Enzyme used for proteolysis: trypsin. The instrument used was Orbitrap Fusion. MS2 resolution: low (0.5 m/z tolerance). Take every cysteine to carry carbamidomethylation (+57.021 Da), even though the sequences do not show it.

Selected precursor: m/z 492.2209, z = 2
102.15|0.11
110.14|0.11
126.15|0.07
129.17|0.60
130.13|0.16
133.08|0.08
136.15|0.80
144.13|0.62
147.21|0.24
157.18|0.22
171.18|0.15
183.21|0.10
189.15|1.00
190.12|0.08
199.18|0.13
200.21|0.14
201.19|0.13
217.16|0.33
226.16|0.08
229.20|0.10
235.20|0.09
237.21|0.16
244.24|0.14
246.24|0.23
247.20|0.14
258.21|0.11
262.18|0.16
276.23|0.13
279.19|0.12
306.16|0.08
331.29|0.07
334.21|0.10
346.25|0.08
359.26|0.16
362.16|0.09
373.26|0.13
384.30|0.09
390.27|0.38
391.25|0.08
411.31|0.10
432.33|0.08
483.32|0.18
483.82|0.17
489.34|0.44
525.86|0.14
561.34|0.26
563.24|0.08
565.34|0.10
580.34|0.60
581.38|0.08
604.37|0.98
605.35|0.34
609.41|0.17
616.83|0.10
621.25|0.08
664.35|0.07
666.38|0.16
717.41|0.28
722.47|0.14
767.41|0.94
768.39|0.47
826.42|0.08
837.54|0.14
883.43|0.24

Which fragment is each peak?
* 147.21 = y1
* 276.23 = y2
* 390.27 = y3
* 489.34 = y4
* 604.37 = y5
* 767.41 = y6
* 384.30 = y6^2
* 217.16 = b2
* 837.54 = b7
* 129.17 = y1-H2O
* 258.21 = y2-H2O
* 373.26 = y3-NH3
* 199.18 = b2-H2O
* 362.16 = b3-H2O
* 189.15 = a2
* 483.32 = prec-H2O^2
* 136.15 = Imm-Y
* 391.25 = y3 iso1
* 605.35 = y5 iso1
* 768.39 = y6 iso1

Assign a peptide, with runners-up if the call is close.
DTYDVNEK, probability 0.99